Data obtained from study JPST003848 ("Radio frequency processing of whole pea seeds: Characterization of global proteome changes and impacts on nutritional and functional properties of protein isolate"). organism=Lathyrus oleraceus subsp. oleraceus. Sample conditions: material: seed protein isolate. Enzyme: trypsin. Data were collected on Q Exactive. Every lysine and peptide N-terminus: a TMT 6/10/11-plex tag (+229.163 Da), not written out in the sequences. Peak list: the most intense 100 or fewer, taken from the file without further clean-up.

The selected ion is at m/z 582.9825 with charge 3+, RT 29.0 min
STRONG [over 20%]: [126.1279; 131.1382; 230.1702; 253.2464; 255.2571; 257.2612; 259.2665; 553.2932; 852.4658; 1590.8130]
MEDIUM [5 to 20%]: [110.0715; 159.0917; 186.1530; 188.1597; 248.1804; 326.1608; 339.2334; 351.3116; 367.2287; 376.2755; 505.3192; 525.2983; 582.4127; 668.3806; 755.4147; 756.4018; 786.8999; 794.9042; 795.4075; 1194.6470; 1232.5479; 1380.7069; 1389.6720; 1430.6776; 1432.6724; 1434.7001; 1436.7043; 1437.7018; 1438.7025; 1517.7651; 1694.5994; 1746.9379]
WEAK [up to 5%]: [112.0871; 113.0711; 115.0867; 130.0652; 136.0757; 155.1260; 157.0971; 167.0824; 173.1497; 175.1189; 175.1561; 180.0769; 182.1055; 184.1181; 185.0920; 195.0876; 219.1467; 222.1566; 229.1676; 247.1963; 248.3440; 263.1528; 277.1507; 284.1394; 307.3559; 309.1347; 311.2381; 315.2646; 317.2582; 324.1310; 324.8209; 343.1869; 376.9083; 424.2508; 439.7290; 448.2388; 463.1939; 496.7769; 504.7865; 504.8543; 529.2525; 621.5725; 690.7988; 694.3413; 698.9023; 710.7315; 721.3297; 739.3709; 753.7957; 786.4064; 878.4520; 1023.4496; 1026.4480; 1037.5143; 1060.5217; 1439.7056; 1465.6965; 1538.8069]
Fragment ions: 110.07 is immonium H, 112.09 is immonium R-NH3, 126.13 is reporter, 131.14 is reporter, 136.08 is immonium Y, 159.09 is immonium W, 184.12 is b_1++, 230.17 is cleaved tag, 277.15 is b_3++, 339.23 is a_1+, 367.23 is b_1+, 376.28 is y_1+, 424.25 is b_2+, 439.73 is b_5-NH3++, 448.24 is b_5++, 504.79 is y_6++, 505.32 is y_2+, 525.30 is a_3+, 529.25 is int GEWR, 553.29 is b_3+, 668.38 is y_3+, 739.37 is b_4+, 755.41 is y_4+, 852.47 is y_5+, 878.45 is b_5-NH3+, 1194.65 is y_7+, 1380.71 is y_9+, 1746.94 is parent+
Best hit: HGEWRPSYEK 99%
Mods: only the fixed ones
Formula: C74[13C]8H121N19[15N]2O21
Theoretical neutral mass: 1745.9255 Da
Mass error: +0.1 ppm
Backbone bonds with an ion: 9 of 9
Order not fixed by the main ion series: none